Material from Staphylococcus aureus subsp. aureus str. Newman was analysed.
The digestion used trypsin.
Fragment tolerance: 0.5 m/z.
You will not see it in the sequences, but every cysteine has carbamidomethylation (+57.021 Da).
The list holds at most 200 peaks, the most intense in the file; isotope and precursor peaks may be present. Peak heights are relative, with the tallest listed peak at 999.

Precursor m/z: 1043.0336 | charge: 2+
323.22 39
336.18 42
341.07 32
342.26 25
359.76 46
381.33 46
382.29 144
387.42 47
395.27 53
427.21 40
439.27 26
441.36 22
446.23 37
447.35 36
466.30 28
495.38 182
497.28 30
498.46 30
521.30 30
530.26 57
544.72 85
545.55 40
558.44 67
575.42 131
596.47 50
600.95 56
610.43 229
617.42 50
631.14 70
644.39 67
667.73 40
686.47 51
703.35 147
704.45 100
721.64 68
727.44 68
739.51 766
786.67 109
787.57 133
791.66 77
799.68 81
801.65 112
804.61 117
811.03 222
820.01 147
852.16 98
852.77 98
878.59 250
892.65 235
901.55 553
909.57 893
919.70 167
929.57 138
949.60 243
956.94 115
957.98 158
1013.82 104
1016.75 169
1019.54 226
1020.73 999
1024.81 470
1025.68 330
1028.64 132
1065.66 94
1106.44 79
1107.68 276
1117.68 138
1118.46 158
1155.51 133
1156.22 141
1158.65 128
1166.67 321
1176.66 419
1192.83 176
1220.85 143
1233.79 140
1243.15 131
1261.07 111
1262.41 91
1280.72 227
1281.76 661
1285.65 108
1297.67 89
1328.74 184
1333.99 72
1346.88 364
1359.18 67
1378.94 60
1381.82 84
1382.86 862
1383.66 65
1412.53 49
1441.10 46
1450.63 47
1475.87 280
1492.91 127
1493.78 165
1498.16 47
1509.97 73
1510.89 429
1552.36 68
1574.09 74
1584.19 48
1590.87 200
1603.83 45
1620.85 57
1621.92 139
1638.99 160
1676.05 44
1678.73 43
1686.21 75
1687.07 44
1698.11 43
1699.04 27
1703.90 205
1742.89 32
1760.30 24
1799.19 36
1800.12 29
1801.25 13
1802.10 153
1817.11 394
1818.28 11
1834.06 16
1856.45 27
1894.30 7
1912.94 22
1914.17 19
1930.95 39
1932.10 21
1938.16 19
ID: GLIYQQTDEQGIEDLLNK[+8.0142]
Match confidence: very strong
Mods: a heavy SILAC label on K18; Theoretical neutral mass: 2084.0517 Da; Mass error: +0.4 ppm; Backbone bonds with an ion: 14 of 17; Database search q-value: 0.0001; From protein: Tyrosine--tRNA ligase (tyrS, A6QHR2); Residues: 13-30; Order not fixed by the main ion series: G1-I3, E9-Q10
Assignments: 382.29 y3+, 447.35 b4+, 495.38 y4+, 558.44 b5-NH3+, 575.42 b5+, 610.43 y5+, 686.47 b6-NH3+, 703.35 b6+, 739.51 y6+, 786.67 b7-H2O+, 787.57 b7-NH3+, 804.61 b7+, 811.03 y14-H2O++, 820.01 y14++, 892.65 y8-NH3+ or y15-H2O++, 901.55 b8-H2O+ or y15++, 909.57 y8+, 919.70 b8+, 1158.65 b10-H2O+, 1166.67 y10+, 1176.66 b10+, 1233.79 b11+, 1281.76 y11+, 1328.74 b12-H2O+, 1346.88 b12+, 1382.86 y12+, 1383.66 y12+ iso1, 1475.87 b13+, 1492.91 y13-H2O+, 1510.89 y13+, 1590.87 b14+, 1620.85 y14-H2O+, 1621.92 y14-NH3+, 1638.99 y14+, 1703.90 b15+, 1802.10 y15+, 1817.11 b16+, 1818.28 b16+ iso1, 1912.94 b17-H2O+, 1930.95 b17+, 1932.10 b17+ iso1